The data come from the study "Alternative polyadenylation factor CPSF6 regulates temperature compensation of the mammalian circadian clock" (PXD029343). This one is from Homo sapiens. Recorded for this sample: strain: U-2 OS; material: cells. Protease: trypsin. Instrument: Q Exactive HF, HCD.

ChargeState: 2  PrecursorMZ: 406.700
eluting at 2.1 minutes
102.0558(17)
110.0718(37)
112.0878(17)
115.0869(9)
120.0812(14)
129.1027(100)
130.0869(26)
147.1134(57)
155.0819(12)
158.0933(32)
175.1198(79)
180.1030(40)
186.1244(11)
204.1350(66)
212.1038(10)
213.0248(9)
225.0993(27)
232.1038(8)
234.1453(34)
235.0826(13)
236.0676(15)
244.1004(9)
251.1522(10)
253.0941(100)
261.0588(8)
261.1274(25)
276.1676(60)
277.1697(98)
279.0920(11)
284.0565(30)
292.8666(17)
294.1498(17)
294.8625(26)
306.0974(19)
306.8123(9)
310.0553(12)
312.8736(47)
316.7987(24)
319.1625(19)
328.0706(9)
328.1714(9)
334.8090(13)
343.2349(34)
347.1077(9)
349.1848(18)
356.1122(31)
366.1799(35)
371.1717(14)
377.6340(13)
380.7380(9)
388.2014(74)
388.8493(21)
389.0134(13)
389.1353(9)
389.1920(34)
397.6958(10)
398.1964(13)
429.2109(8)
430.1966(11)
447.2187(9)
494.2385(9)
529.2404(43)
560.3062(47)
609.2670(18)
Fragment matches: 110.0718 [imm H]; 129.1027 [y1-H2O]; 130.0869 [y1-NH3]; 147.1134 [y1]; 186.1244 [y2-H2O]; 204.1350 [y2]; 225.0993 [a2]; 235.0826 [b2-H2O]; 253.0941 [b2]; 319.1625 [y3]; 349.1848 [y6²⁺]; 366.1799 [b3]; 397.6958 [precursor-H2O²⁺]; 429.2109 [y4-H2O]; 430.1966 [y4-NH3]; 447.2187 [y4]; 494.2385 [b4]; 560.3062 [y5]; 609.2670 [b5]
ID: DHIQN[Deamidated]GK - 99%
Modifications: deamidation on N5 | Formula: C33H53N11O13 | Calculated mass: 811.3824 Da | Explained intensity: 37% | Cleavages seen: 6 of 6 | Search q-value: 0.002 | Protein's organism: Homo sapiens | Neutral mass: 811.385 Da | Residues whose order the peaks leave open: none